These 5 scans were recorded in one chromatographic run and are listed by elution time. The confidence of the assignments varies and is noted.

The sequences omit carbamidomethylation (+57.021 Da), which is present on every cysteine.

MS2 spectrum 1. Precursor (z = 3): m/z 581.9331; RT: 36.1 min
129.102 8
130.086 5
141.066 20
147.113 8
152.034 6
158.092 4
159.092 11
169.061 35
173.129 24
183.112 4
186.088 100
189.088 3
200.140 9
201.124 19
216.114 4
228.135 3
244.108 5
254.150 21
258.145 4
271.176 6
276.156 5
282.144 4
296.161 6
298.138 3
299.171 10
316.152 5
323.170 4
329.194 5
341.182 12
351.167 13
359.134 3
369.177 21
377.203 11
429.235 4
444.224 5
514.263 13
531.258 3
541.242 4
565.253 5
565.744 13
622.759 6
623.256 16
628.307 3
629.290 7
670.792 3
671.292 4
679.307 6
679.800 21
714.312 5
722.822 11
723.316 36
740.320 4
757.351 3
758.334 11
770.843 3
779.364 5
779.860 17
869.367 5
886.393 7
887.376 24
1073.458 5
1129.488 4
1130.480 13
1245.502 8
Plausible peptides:
1. ANISLDGWEEN(+0.98)HTEK - 0.99
Mods: deamidation on N11
Protein's organism: Homo sapiens
Assignments: 129.102 -> y1-H2O, 130.086 -> y1-NH3, 147.113 -> y1, 158.092 -> a2, 159.092 -> W immonium, 169.061 -> b2-NH3, 173.129 -> internal IS-CO, 183.112 -> internal IS-H2O, 186.088 -> b2, 200.140 -> internal NI-CO, 201.124 -> internal IS, 216.114 -> internal GW-CO, 228.135 -> internal NI, 244.108 -> internal GW, 258.145 -> y2-H2O, 271.176 -> a3, 276.156 -> y2, 282.144 -> b3-NH3, 298.138 -> internal SLD-H2O, 299.171 -> b3, 316.152 -> internal SLD, 359.134 -> internal DGW, 369.177 -> b4-NH3, 377.203 -> y3, 429.235 -> internal ISLD, 514.263 -> y4, 565.744 -> y9^2+, 623.256 -> y10^2+, 629.290 -> y5, 670.792 -> y11-H2O^2+, 671.292 -> y11-NH3^2+, 679.800 -> y11^2+, 714.312 -> y12-H2O^2+, 723.316 -> y12^2+, 740.320 -> y6-H2O, 758.334 -> y6, 770.843 -> y13-H2O^2+, 779.860 -> y13^2+, 869.367 -> y7-H2O, 887.376 -> y7, 1073.458 -> y8, 1130.480 -> y9, 1245.502 -> y10

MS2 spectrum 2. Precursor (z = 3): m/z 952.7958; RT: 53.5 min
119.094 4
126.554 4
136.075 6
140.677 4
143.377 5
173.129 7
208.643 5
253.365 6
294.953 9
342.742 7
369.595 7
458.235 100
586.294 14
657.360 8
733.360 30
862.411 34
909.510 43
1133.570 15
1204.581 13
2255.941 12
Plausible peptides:
1. TVSLTAFSPEDYQNVAGTLEFQPGER - 0.60
Assignments: 136.075 -> Y immonium, 173.129 -> a2, 458.235 -> y4, 586.294 -> y5, 733.360 -> y6, 862.411 -> y7, 1133.570 -> y10, 1204.581 -> y11

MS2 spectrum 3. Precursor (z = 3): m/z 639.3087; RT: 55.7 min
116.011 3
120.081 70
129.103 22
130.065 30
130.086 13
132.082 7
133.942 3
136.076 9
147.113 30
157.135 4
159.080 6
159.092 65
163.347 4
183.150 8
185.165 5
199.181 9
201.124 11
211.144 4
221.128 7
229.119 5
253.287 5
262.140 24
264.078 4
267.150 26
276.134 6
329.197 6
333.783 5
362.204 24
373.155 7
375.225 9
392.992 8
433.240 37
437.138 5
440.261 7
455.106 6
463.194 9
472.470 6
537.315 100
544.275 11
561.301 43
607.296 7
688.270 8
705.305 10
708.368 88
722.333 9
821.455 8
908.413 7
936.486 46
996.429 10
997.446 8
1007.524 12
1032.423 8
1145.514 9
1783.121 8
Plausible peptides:
1. FFNANQWADIFQASGAK as its M+1 isotope - 0.90
Mods: none
Protein's organism: Homo sapiens
Assignments: 120.081 -> F immonium, 129.103 -> y1-H2O, 130.086 -> y1-NH3, 147.113 -> y1, 159.092 -> W immonium, 201.124 -> y2-NH3, 229.119 -> internal DI, 267.150 -> a2, 276.134 -> internal FQ, 362.204 -> y4, 433.240 -> y5, 463.194 -> b4-NH3, 544.275 -> y6-NH3, 561.301 -> y6, 705.305 -> b6-NH3, 708.368 -> y7, 722.333 -> b6, 821.455 -> y8, 908.413 -> b7, 936.486 -> y9, 1007.524 -> y10

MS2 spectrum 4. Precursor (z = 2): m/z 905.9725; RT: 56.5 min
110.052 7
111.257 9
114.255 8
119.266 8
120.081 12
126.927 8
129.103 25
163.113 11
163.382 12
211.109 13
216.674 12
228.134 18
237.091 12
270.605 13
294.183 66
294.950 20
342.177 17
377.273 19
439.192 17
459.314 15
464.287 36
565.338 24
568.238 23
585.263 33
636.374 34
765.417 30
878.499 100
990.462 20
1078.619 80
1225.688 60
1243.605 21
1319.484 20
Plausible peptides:
1. LNNNEFTVLEATGIFK as its M+1 isotope - 0.90
Mods: none
Protein's organism: Homo sapiens
Assignments: 120.081 -> F immonium, 129.103 -> y1-H2O, 211.109 -> b2-NH3, 228.134 -> b2, 294.183 -> y2, 342.177 -> b3, 439.192 -> b4-NH3, 464.287 -> y4, 565.338 -> y5, 568.238 -> b5-NH3, 585.263 -> b5, 636.374 -> y6, 765.417 -> y7, 878.499 -> y8, 1078.619 -> y10, 1225.688 -> y11

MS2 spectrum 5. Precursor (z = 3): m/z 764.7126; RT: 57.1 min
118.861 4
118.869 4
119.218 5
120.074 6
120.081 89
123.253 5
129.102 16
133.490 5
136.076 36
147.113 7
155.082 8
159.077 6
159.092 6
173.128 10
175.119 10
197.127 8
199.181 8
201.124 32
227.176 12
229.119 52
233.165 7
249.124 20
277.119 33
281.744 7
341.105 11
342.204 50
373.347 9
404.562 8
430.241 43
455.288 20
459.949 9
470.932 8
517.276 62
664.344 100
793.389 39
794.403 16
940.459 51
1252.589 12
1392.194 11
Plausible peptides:
1. DLIILENDDPGGVFEFSPASR as its M+1 isotope - 0.90
Mods: none
Protein's organism: Homo sapiens
Assignments: 120.081 -> F immonium, 155.082 -> internal PG, 159.077 -> internal AS, 175.119 -> y1, 199.181 -> internal LI-CO, 201.124 -> a2, 227.176 -> internal LI, 229.119 -> b2, 249.124 -> internal FE-CO, 277.119 -> internal FE, 342.204 -> b3, 430.241 -> y4, 455.288 -> b4, 517.276 -> y5, 664.344 -> y6, 793.389 -> y7, 940.459 -> y8

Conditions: Taxonomy: Homo sapiens. The peptides come from proteins digested with trypsin. The method of fragmentation was HCD.